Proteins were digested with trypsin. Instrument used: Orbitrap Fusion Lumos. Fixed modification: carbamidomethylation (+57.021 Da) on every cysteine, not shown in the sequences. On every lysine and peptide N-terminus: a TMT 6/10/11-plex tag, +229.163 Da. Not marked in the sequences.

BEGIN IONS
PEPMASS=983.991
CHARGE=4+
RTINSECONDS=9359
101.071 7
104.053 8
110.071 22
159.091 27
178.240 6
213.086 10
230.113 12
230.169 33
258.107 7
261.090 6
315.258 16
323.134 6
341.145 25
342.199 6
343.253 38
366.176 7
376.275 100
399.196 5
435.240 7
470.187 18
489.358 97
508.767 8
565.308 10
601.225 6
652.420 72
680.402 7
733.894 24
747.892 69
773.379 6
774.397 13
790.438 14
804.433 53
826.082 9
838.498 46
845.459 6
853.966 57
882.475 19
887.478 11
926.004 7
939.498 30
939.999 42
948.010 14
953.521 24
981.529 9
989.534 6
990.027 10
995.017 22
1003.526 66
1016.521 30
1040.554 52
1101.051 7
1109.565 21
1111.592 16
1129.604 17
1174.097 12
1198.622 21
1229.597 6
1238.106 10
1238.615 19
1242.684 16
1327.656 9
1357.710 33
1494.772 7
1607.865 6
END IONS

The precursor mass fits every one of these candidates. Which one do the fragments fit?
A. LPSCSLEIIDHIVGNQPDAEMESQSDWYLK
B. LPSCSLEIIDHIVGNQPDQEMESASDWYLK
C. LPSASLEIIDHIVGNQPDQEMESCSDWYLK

B, which is LPSCSLEIIDHIVGNQPDQEMESASDWYLK.

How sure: confident
Ion assignments:
y1 +K	376.275
y2 +L	489.358
y3 +Y	652.420
y4 +W	838.498
y5 +D	953.521
y6 +S	1040.554
y7 +A	1111.592
y8 +S	1198.622
y9 +E	1327.656
b1 +L	343.253
b5	774.397
b6 +L	887.478
b7 +E	1016.521
b8 +I	1129.604
b9 +I	1242.684
b10 +D	1357.710
b11 +H	1494.772
b11^2	747.892
b12 +I	1607.865
b12^2	804.433
b13^2 +V	853.966
b14^2 +G	882.475
b15^2 +N	939.498
b16^2 +Q	1003.526
b18^2 +PD	1109.565
b20^2 +QE	1238.106
b16-NH3^2	995.017
b18-NH3^2	1101.051
b20-NH3^2	1229.597
a1	315.258
internal-PD	213.086
internal-QE-CO	230.113
internal-QE	258.107
internal-EM	261.090
internal-QPD	341.145
internal-IID	342.199
internal-IDH	366.176
internal-VGNQ	399.196
internal-PDQE	470.187
internal-PDQEM	601.225
Q immonium	101.071
M immonium	104.053
H immonium	110.071
W immonium	159.091
tag ion	230.169
b15^2 M+1	939.999
b20^2 M+1	1238.615